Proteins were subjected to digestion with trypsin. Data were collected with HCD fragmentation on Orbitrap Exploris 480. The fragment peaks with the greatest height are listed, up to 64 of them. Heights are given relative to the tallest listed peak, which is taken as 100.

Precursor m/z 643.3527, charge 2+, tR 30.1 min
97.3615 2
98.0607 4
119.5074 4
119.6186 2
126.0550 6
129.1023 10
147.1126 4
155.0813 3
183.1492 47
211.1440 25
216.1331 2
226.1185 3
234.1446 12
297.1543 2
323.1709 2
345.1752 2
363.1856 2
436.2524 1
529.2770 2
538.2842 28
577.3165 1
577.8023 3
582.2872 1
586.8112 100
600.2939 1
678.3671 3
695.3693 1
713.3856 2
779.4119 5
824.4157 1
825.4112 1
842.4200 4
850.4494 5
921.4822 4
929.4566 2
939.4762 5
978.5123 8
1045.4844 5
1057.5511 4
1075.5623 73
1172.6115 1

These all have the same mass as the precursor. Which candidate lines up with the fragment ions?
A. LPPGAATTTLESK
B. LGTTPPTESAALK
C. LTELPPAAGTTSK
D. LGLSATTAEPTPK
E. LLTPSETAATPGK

(A)
The b and y ions that match come to 15 for A, 3 for B, 4 for C, 3 for D and 3 for E.

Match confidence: 99%
Annotated peaks:
y1-H2O: 129.1023
y1: 147.1126
int PG: 155.0813
a2: 183.1492
b2: 211.1440
y2-H2O: 216.1331
int PGA: 226.1185
y2: 234.1446
int PGAA: 297.1543
int PPGA: 323.1709
y3-H2O: 345.1752
y3: 363.1856
b5: 436.2524
y11-H2O²⁺: 529.2770
y11²⁺: 538.2842
y5: 577.3165
y12-H2O²⁺: 577.8023
y12²⁺: 586.8112
y6: 678.3671
y7: 779.4119
y8: 850.4494
y9: 921.4822
y10: 978.5123
y11-H2O: 1057.5511
y11: 1075.5623
y12: 1172.6115